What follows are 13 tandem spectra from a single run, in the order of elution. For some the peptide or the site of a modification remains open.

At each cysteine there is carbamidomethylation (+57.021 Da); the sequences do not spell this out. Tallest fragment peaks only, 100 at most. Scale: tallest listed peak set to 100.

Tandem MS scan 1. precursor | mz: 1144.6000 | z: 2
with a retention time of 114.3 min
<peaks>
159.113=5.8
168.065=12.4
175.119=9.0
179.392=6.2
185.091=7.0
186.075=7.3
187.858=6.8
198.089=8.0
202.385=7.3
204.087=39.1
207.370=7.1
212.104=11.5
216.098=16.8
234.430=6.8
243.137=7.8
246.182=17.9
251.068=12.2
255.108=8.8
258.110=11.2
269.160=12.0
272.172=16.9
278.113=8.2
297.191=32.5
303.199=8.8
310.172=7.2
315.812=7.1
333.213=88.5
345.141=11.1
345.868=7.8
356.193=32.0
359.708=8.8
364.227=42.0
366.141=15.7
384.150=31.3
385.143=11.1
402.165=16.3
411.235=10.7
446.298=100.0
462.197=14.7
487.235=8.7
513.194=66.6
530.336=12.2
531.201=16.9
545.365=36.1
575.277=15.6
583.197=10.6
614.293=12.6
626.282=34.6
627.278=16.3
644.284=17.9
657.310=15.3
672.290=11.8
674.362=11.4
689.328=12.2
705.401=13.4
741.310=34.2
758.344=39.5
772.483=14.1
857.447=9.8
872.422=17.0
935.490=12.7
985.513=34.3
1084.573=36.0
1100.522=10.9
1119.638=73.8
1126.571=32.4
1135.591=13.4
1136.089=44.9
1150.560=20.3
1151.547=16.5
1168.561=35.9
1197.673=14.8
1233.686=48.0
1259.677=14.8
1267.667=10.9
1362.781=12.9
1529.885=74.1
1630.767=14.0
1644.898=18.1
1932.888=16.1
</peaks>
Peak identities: 446.30 is y4, 333.21 is y3, 1529.89 is y14, 1119.64 is y10, 513.19 is b5-18, 1233.69 is y11, 1136.09 is precursor-17^2 13C, 758.34 is b7, 545.37 is y5, 1168.56 is b11, 626.28 is b6-18, 741.31 is b7-17, 297.19 is internal PAK, 384.15 is b4-18, 1150.56 is b11-18, 644.28 is b6, 246.18 is y2, 531.20 is b5, 216.10 is internal SQ, 1151.55 is b11-17, 402.17 is b4, 462.20 is internal NPSY, 772.48 is y7, 1135.59 is precursor-17^2, 212.10 is internal NP, 258.11 is internal QE, 345.14 is internal SQE, 411.24 is internal NPAK, 278.11 is internal YN, 198.09 is internal SQ-18, 185.09 is internal PS
Best match: EGSQELNPAKNPSYNLVISVK as its M+1 isotope (highly likely)

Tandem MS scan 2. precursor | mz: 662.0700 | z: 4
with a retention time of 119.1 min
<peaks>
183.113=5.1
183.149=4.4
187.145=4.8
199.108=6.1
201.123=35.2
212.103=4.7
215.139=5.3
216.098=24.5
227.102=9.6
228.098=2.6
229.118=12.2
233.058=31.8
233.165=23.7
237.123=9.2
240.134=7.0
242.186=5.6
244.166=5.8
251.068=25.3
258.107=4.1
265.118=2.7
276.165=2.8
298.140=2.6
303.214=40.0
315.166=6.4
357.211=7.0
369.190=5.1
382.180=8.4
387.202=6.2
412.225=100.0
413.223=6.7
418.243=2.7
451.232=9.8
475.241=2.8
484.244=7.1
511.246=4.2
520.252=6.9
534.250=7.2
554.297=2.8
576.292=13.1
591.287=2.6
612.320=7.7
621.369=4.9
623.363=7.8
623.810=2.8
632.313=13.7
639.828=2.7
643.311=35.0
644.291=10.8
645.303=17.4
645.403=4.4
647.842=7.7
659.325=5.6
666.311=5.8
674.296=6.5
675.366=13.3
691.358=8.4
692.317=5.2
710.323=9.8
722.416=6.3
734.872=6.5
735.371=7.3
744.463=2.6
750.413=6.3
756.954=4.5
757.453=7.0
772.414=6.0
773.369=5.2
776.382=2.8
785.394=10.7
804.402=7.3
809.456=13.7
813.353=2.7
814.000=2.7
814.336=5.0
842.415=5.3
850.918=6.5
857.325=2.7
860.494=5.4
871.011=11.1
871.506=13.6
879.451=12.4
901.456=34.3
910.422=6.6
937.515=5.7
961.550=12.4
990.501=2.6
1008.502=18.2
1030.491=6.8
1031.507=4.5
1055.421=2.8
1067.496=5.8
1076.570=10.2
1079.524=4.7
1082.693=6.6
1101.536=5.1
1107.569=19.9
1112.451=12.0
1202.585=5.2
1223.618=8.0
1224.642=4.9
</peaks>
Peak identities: 303.21 is y2, 201.12 is a2, 961.55 is y8, 229.12 is b2, 785.39 is y14^2, 1076.57 is y9, 691.36 is y12^2, 647.84 is y11^2, 612.32 is y10^2, 735.37 is y13^2 13C, 850.92 is y15^2, 734.87 is y13^2, 315.17 is a3, 860.49 is y7, 645.40 is y5, 418.24 is y3
Best match: DLNSQADSLMTSSAFDTSQVKDKR as its M+1 isotope (highly likely)

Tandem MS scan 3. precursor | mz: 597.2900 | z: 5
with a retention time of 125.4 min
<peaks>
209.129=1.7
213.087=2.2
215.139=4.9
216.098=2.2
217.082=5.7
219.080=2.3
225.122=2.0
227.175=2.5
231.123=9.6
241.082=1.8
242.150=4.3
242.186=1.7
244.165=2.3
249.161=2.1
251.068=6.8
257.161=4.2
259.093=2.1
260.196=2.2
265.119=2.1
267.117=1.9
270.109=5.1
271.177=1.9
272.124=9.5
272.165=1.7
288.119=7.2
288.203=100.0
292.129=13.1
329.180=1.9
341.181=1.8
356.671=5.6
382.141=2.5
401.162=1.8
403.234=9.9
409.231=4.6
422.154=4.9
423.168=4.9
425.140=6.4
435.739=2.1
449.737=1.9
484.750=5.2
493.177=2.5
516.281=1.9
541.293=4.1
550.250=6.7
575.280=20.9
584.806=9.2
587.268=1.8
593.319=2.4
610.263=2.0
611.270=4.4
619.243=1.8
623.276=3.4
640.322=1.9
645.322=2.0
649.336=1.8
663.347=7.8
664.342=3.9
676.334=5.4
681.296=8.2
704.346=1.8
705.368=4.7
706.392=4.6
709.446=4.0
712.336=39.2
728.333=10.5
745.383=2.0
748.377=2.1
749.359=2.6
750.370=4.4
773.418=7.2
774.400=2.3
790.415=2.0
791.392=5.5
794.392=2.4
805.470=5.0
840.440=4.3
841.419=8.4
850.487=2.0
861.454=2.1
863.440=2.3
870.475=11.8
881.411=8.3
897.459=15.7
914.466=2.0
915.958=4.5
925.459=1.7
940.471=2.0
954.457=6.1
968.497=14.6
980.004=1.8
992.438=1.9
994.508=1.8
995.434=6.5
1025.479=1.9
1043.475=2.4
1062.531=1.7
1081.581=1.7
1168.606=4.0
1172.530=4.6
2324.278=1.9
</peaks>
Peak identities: 288.20 is y2, 712.34 is y6, 575.28 is y5, 897.46 is y8, 968.50 is y9, 403.23 is y3, 272.12 is b3, 584.81 is y11^2, 288.12 is internal AES, 550.25 is internal KYEE, 425.14 is internal HGDD, 217.08 is internal ES, 356.67 is y6^2, 484.75 is y9^2, 270.11 is internal AES-18, 422.15 is internal YEE, 705.37 is y13^2, 915.96 is y16^2, 242.15 is internal LQ, 840.44 is y7, 257.16 is internal AGK, 541.29 is y10^2, 1168.61 is y11, 382.14 is internal SMY, 1043.48 is b18^2, 219.08 is internal SM, 216.10 is internal QS, 259.09 is internal EE, 640.32 is y12-17^2, 329.18 is internal LQS, 271.18 is y2-17, 401.16 is b4, 980.00 is y17^2, 619.24 is b6, 241.08 is internal EE-18, 242.19 is internal IK, 1081.58 is y10
Best match: AEAESMYQ(deam)IKYEELQSLAGKHGDDLR (more likely than not); or AEAESMYQIKYEELQSLAGKHGDDLR as its M+1 isotope (less likely)
Either deamidation, or the instrument picked a heavier isotope.

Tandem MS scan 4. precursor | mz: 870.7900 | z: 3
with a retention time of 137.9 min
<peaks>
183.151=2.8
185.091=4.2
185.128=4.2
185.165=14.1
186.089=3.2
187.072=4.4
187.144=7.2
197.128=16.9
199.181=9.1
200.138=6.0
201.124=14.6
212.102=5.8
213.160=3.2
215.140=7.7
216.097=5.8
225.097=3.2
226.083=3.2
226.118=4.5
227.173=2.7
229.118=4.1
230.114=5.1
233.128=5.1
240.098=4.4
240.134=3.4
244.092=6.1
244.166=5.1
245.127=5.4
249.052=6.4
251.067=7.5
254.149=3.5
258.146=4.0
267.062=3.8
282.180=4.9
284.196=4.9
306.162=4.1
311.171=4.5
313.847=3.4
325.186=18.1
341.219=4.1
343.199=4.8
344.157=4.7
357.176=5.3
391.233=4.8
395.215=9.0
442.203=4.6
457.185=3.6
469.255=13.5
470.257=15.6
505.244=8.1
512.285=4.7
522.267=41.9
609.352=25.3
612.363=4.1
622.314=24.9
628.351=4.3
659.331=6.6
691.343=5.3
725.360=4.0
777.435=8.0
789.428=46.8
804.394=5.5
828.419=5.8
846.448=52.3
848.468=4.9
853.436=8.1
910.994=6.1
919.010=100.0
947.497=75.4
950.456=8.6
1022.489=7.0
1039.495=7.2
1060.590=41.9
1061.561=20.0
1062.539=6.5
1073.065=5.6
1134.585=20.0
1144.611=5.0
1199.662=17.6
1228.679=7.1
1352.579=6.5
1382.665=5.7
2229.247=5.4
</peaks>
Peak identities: 919.01 is y17^2, 947.50 is y9, 846.45 is y8, 789.43 is y7, 522.27 is y4, 1060.59 is y10, 609.35 is internal PRLQN, 325.19 is b3-18, 197.13 is b2-18, 395.22 is y7^2, 505.24 is y4-17, 215.14 is b2, 187.14 is a2, 1228.68 is y12, 212.10 is internal NP, 245.13 is y2-17, 691.34 is b11^2, 230.11 is internal TQ, 282.18 is internal PAI, 343.20 is b3, 226.12 is internal GPA, 311.17 is y5^2, 185.13 is internal AI
Best match: ITQWEDPRLQNPAITGPAVPYSR as its M+1 isotope (highly likely)

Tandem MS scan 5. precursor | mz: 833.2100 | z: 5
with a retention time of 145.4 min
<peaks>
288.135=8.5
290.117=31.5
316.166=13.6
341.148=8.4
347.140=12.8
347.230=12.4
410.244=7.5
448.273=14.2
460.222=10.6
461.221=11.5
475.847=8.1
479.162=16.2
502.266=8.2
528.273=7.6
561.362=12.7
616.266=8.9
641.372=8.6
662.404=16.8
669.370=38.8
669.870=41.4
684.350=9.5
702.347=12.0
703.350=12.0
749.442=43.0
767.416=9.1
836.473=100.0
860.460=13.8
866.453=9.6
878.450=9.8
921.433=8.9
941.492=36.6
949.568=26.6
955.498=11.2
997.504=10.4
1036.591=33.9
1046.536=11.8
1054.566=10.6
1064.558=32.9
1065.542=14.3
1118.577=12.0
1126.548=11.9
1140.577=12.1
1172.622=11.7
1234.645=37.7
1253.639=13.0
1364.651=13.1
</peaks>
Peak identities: 836.47 is y8, 749.44 is y7, 941.49 is b8, 1036.59 is y10, 949.57 is y9, 662.40 is y6, 448.27 is y4, 561.36 is y5, 347.23 is y3, 1054.57 is b9, 641.37 is b5
Best match: VQWKVDNALQSGNSQESVTEQDSKDSTYSLSSTLTLSK as its M+1 isotope (highly likely)

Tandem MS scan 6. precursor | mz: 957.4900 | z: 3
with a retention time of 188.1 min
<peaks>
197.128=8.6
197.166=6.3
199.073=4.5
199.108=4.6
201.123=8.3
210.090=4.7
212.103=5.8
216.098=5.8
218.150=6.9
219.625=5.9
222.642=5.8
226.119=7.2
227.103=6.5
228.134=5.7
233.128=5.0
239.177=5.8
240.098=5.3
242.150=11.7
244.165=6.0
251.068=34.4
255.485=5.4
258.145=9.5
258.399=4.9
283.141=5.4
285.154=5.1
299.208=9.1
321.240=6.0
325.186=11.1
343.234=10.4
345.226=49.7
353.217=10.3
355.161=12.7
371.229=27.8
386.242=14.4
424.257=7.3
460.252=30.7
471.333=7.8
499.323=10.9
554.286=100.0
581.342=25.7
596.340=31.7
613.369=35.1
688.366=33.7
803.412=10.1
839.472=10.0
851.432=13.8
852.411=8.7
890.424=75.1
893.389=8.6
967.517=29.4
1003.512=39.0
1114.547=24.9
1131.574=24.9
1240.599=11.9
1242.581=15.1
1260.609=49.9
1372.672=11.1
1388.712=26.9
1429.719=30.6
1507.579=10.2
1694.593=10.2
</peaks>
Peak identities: 890.42 is y8, 1260.61 is y11, 345.23 is y3, 1003.51 is y9, 613.37 is b6, 688.37 is y6, 596.34 is b6-17, 460.25 is y4, 967.52 is b9, 371.23 is internal Q(deam)LK, 1388.71 is y12, 1114.55 is y10-17, 1131.57 is y10, 386.24 is b4, 355.16 is internal PEQ, 242.15 is internal QI, 325.19 is internal LNP, 499.32 is b5, 839.47 is b8, 258.15 is internal KE, 299.21 is b3, 201.12 is internal IS, 471.33 is a5, 227.10 is internal PE, 212.10 is internal NP, 228.13 is internal LN, 199.11 is internal PE-28
Best match: KGISLNPEQWSQ(deam)LKEQISDIDDAVR (more likely than not); or KGISLNPEQWSQLKEQISDIDDAVR as its M+1 isotope (less likely); or KGISLNPEQ(deam)WSQLKEQISDIDDAVR (less likely)

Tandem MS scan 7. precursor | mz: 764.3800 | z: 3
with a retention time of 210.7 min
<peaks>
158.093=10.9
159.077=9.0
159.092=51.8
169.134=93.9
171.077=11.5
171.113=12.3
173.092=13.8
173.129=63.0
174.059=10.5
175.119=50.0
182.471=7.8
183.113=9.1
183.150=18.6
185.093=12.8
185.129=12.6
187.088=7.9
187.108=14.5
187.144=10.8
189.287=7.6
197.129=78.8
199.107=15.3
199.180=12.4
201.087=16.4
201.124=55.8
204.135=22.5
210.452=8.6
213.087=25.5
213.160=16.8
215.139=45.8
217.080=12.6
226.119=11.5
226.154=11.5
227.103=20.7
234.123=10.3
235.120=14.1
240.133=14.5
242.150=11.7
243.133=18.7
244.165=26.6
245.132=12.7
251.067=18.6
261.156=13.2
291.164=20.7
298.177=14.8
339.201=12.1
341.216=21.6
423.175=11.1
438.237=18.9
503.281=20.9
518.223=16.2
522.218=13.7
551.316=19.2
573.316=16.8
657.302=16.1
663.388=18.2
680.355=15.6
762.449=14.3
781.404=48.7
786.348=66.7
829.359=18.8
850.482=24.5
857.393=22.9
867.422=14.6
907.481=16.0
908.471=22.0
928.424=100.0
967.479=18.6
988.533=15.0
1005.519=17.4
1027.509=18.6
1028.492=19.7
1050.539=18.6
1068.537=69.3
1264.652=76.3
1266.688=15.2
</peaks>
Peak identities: 928.42 is b10, 169.13 is a2, 197.13 is b2, 1264.65 is y11, 1068.54 is y9, 786.35 is b8, 173.13 is internal VT-28, 201.12 is internal VT, 159.09 is immonium W, 781.40 is y7, 215.14 is internal EI-28, 857.39 is b9, 204.14 is y2, 291.16 is y3, 551.32 is y5, 438.24 is y4, 243.13 is internal EI, 1050.54 is y9-18, 967.48 is y8, 201.09 is internal EA, 518.22 is internal TWTE, 657.30 is b7, 680.36 is y6, 298.18 is internal PVT, 187.11 is y2-17, 173.09 is internal EA-28, 171.11 is internal AV, 339.20 is internal AAVP, 242.15 is internal AAV, 183.11 is internal VT-18
Best match: VPMGSGQEAAVPVTWTEIFSGK (highly likely)

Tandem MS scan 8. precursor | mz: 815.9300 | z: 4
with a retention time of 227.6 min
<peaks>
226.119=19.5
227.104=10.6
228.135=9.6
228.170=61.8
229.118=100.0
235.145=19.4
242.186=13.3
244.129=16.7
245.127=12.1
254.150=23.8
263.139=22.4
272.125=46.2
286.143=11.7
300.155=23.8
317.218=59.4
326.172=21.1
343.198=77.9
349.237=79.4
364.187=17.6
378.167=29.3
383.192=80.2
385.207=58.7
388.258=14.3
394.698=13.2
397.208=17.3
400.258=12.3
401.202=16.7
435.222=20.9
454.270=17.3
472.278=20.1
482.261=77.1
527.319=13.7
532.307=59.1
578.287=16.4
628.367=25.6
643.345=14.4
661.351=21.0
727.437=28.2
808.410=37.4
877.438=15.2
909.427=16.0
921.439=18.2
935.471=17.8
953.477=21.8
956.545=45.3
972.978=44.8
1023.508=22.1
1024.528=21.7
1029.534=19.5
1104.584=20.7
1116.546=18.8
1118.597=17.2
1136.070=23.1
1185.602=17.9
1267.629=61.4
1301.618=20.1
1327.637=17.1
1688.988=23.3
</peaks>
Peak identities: 343.20 is b3, 228.17 is b2, 1267.63 is y12-18, 317.22 is y3, 532.31 is y6, 808.41 is y8, 378.17 is internal YVD, 727.44 is b7, 628.37 is b6, 300.16 is internal DLA, 1136.07 is y21^2, 1023.51 is y10, 326.17 is b3-17, 661.35 is y7, 435.22 is internal ATVY, 1104.58 is b10, 1185.60 is y22^2, 935.47 is y26^3, 364.19 is internal TVY, 401.20 is internal DLAT, 643.35 is y7-18, 388.26 is y4, 527.32 is b5
Best match: VKDLATVYVDVLKDSGRDYVSQFEGSALGK as its M+1 isotope (highly likely)

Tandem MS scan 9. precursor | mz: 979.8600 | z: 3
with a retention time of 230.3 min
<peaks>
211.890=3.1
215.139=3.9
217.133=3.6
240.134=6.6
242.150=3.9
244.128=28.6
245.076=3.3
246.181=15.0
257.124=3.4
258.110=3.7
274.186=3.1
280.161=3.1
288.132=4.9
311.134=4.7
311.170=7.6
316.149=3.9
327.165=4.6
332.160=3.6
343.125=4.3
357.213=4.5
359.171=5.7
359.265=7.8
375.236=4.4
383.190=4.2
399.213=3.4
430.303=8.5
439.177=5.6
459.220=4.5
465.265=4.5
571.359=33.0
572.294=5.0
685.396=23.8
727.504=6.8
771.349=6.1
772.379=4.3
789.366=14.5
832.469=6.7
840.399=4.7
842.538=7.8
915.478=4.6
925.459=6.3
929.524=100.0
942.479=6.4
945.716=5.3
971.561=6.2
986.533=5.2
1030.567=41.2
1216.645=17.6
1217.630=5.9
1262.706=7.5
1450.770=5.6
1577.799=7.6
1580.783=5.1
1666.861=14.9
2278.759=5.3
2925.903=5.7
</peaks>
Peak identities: 685.40 is b6, 246.18 is y2, 1666.86 is y16, 430.30 is y4, 842.54 is y8, 359.27 is y3, 311.17 is b3-18, 1262.71 is y12, 727.50 is y7, 942.48 is b8, 925.46 is b8-17, 971.56 is y9, 1450.77 is y14, 572.29 is b5, 357.21 is internal KDI, 459.22 is internal SQKD, 399.21 is b7-17^2
Best match: ISQKDIEQSIKSETSGSFEDALLAIVK as its M+1 isotope (highly likely)

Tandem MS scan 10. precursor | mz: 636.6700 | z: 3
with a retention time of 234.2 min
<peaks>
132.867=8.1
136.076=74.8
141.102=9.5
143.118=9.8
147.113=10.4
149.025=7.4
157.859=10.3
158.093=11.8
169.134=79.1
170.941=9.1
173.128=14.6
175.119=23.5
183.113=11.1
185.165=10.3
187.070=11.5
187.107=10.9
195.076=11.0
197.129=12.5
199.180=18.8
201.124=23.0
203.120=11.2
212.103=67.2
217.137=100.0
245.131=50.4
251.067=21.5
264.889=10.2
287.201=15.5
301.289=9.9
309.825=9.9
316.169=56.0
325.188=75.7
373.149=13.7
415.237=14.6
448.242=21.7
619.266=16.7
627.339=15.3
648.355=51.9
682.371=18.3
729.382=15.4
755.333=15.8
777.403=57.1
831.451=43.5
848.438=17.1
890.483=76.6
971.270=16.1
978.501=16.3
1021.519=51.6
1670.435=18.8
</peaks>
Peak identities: 217.14 is a2, 890.48 is y8, 777.40 is y7, 316.17 is b3, 648.36 is y6, 1021.52 is y9, 245.13 is b2, 448.24 is y4, 415.24 is b4, 147.11 is y1
Best match: LMAVPN(deam)LFMLETVDSVK (more likely than not); or LMAVPNLFMLETVDSVK as its M+1 isotope (less likely)
Either deamidation, or the instrument picked a heavier isotope.

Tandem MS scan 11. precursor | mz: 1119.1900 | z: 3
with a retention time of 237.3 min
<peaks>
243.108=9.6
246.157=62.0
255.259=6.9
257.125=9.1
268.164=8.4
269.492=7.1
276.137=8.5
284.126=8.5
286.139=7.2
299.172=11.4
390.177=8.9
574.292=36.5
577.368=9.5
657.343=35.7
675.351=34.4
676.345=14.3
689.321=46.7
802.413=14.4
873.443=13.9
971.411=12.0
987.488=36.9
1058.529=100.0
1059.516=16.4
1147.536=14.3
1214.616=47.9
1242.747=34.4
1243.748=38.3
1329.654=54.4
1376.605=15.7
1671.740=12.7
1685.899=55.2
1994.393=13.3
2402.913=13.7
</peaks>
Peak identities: 1058.53 is y10, 246.16 is y2, 1329.65 is y13, 1214.62 is y12, 689.32 is y6, 987.49 is y9, 574.29 is y5, 1376.61 is b12, 802.41 is y7, 873.44 is y8, 299.17 is internal NAL, 243.11 is internal QN, 257.13 is internal ANA, 390.18 is internal FQN, 276.14 is internal FQ, 286.14 is internal LDG
Best match: VGPDTERIYDDDFFQNLDGVANALDNVDAR as its M+1 isotope (highly likely)

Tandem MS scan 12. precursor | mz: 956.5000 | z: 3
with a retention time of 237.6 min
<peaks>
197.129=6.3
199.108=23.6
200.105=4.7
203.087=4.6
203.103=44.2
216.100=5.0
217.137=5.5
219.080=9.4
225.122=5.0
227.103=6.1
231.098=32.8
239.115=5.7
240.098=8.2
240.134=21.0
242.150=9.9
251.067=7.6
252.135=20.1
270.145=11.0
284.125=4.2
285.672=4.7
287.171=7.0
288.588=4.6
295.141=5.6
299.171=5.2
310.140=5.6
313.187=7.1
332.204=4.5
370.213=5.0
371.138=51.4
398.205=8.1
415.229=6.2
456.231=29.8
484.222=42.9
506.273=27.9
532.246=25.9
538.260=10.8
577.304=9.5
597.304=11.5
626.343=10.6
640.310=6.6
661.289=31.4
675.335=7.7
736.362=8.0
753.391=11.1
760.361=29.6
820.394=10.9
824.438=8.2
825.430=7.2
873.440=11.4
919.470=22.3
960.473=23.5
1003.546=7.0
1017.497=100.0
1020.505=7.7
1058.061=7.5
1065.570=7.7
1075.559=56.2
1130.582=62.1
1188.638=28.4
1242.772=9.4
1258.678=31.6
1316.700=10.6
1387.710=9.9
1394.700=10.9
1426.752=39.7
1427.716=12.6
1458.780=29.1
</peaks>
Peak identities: 1017.50 is y9, 1130.58 is y10, 203.10 is a2, 231.10 is b2, 1258.68 is y11, 661.29 is y5, 760.36 is y6, 532.25 is y4, 960.47 is y8, 252.14 is internal PTA-18, 873.44 is y7, 270.15 is internal PTA, 1387.71 is y12, 398.21 is internal PTAQ, 313.19 is internal ALQ, 640.31 is internal PTAQQN, 310.14 is b3-18, 299.17 is internal NLA
Best match: TEPTAQQNLALQLAEKLGSLVENNER as its M+1 isotope (about even); or TEPTAQQN(deam)LALQLAEKLGSLVENNER (less likely); or TEPTAQ(deam)QNLALQLAEKLGSLVENNER (less likely); or TEPTAQQ(deam)NLALQLAEKLGSLVENNER (less likely)

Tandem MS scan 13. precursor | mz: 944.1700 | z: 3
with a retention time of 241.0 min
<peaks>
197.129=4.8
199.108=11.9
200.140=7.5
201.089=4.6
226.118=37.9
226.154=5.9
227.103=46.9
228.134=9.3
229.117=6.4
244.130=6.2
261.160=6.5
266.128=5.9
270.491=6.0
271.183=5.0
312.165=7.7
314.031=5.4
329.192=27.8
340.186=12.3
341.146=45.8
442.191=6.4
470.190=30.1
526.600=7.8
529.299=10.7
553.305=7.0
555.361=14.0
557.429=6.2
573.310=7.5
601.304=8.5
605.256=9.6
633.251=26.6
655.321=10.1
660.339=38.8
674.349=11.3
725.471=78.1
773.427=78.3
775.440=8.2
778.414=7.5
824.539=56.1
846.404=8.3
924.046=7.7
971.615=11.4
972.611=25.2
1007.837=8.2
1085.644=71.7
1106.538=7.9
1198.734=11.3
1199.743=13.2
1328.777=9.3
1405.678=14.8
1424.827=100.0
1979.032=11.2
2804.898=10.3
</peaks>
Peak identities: 1424.83 is y13, 773.43 is b7, 725.47 is y7, 1085.64 is y10, 824.54 is y8, 227.10 is internal PE, 341.15 is internal PQD, 660.34 is b6, 226.12 is internal PQ, 470.19 is internal PQDE, 329.19 is y3, 633.25 is internal PQDEY, 972.61 is y9 13C, 1405.68 is b12, 555.36 is y5, 1199.74 is y11 13C, 340.19 is internal PEI, 199.11 is internal PE-28, 971.62 is y9, 1198.73 is y11, 529.30 is b5, 228.13 is internal IN, 312.17 is y3-17, 200.14 is internal IN-28, 244.13 is internal DK
Best match: VSDKVMIPQDEYPEINFVGLLIGPR as its M+1 isotope (highly likely)

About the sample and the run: Organism of origin: Homo sapiens. Recorded for this sample: material: colon mucosa biopsy (sigmoid); clinical group: ulcerative colitis (non-inflamed tissue); method: nanoLC C18, Q Exactive Plus, positive DDA, label-free. Digestion of the proteins employed trypsin. Frag. method: HCD.